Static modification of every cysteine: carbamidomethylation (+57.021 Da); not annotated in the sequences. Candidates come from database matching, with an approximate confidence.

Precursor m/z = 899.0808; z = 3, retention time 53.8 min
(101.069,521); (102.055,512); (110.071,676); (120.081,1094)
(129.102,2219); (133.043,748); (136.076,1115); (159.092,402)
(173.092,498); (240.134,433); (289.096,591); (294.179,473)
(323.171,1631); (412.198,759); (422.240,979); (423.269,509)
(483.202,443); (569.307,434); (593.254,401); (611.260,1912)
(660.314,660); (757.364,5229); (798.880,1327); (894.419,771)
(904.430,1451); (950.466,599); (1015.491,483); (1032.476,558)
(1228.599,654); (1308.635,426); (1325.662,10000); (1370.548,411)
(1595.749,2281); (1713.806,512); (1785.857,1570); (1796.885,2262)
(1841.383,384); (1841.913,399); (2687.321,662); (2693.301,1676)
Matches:
1) QCPPQPWQSTCPPVQFPPCQQK: 0.90
Matched intensity: 66%
Backbone bonds with an ion: 9 of 21
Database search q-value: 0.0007
Organism: Mus musculus
Order not shown by the fragments: Q1-C2, P6-C11, P13-V14, P18-K22
Ions assigned: y11 = 1325.662; y6 = 757.364; y1-H2O = 129.102; b5 = 611.260; PPQ internal = 323.171; y7 = 904.430; immonium F = 120.081; PPVQ internal = 422.240; QPW internal = 412.198; immonium C(cam) = 133.043; y5 = 660.314; y10 = 1228.599; b2 = 289.096; y8 = 1032.476; a1 = 101.069; PPV internal = 294.179; b4 = 483.202; PPVQF internal = 569.307; y11-NH3 = 1308.635; b11 = 1370.548; immonium W = 159.092; b5-H2O = 593.254

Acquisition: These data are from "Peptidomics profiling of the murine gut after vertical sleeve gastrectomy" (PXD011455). In terms of species, the sample is from Mus musculus. Prep note: protease digestion skipped. Instrument used: Q Exactive.